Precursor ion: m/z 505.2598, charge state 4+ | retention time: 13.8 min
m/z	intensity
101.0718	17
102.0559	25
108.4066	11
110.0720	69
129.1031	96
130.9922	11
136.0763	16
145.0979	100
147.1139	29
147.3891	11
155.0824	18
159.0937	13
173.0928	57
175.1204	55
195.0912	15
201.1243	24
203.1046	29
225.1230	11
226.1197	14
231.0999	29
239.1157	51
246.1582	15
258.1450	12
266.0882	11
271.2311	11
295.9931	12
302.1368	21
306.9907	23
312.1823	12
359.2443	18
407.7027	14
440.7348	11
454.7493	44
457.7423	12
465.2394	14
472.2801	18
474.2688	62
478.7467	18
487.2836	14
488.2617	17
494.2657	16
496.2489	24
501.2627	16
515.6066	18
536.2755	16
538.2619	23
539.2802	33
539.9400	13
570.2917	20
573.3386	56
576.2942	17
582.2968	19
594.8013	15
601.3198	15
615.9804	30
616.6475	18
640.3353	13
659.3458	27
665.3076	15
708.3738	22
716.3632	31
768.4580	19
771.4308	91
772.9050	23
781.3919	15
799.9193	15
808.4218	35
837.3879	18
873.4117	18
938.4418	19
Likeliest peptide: TATEALDKLHTTAESHHR
P(correct): 99%
Mods: none; Monoisotopic mass: 2016.9977 Da; Precursor mass error: +6.1 ppm; Explained intensity: 38%; Precursor neutral mass: 2017.010 Da; Termini: one end was not made by the enzyme; Order taken from the database: T1-A2, D7-K8, T12-A13
Fragment matches: 175.1204 (y1), 312.1823 (y2), 225.1230 (y3 2+), 536.2755 (y4), 665.3076 (y5), 837.3879 (y7), 938.4418 (y8), 538.2619 (y9 2+), 594.8013 (y10 2+), 716.3632 (y12 2+), 772.9050 (y13 2+), 515.6066 (y13 3+), 808.4218 (y14 2+), 539.2802 (y14 3+), 582.2968 (y15 3+), 615.9804 (y16 3+), 173.0928 (b2), 799.9193 (y14-NH3 2+), 155.0824 (b2-H2O), 145.0979 (a2), 302.1368 (internal ATE), 102.0559 (imm(E)), 110.0720 (imm(H))

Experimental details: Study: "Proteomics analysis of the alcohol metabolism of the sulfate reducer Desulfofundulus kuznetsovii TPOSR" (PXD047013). The sample is from Desulfofundulus sp. TPOSR. Recorded for this sample: strain: TPOSR (DSM 110707); genome: GCF_011393055.1; material: cells; treatment: methanol (20 mM) as electron donor; time: mid-exponential phase. The proteins underwent trypsin digestion. Run on Orbitrap Exploris 480, fragmented with HCD.